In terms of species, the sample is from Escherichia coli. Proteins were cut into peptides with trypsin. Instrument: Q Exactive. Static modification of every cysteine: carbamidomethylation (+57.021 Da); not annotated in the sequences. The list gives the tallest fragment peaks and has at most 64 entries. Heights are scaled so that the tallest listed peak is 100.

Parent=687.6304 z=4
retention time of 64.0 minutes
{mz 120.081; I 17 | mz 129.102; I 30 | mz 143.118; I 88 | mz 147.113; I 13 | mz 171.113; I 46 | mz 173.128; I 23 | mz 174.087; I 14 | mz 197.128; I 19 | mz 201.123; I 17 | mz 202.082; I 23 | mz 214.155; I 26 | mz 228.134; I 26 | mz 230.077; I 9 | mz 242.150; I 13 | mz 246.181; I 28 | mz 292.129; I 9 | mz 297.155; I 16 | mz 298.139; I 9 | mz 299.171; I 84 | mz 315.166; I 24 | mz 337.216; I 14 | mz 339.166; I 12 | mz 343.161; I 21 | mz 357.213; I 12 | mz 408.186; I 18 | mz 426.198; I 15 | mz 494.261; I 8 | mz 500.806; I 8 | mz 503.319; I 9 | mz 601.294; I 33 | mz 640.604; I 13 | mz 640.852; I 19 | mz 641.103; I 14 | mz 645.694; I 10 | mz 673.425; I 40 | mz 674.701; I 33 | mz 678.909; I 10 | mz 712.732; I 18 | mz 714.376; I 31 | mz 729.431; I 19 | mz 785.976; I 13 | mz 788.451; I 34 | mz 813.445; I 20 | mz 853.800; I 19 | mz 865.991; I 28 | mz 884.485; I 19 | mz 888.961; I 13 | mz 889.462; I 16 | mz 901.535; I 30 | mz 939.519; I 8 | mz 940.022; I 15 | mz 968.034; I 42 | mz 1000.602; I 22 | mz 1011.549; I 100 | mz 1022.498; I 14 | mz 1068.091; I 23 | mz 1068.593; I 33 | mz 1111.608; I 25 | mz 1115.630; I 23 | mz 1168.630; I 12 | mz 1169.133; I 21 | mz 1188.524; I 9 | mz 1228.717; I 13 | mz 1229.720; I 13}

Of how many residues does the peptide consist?
Residues: 25.

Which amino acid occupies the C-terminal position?
Lysine [K].

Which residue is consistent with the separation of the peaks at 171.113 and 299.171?
Here the gap is 128.058, a match for glutamine (Q) with its residue mass of 128.059.

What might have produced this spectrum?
{"AVQLNSLSGFCLTKLDVLDGLKEVK": "99%"}

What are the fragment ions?
mz,ion
1011.55,y18++
143.12,a2+
299.17,b3+
171.11,b2+
968.03,y17++
673.43,y6+
788.45,y7+
1068.59,y19++ iso1
674.70,y18+++
901.54,y8+
129.10,y1-H2O+
246.18,y2+
865.99,y15++
214.16,QL-CO internal
228.13,VQ internal
1111.61,y20++
315.17,LNS internal
1068.09,y19++
1115.63,y10+
173.13,SL-CO internal
202.08,NS internal
1000.60,y9+
1169.13,y21++ iso1
813.45,b8+
729.43,y13++
120.08,imm(F)
201.12,SL internal
297.16,LNS-H2O internal
940.02,y16++ iso1
174.09,NS-CO internal
337.22,y6++
147.11,y1+
242.15,QL internal
785.98,y14++
1229.72,y11+ iso1
1228.72,y11+
357.21,y3-H2O+
1168.63,y21++
645.69,y17+++
678.91,y12++
292.13,SGF internal
503.32,y4+
500.81,y9++
939.52,y16++

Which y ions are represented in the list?
y1, y2, y4, y6, y7, y8, y9, y10, y11, y12, y13, y14, y15, y16, y17, y18, y19, y20 and y21.

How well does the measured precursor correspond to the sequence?
The m/z should be 687.6308 in theory, so the error is -0.5 ppm.

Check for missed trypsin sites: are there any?
After K14 and K22; 2 in total.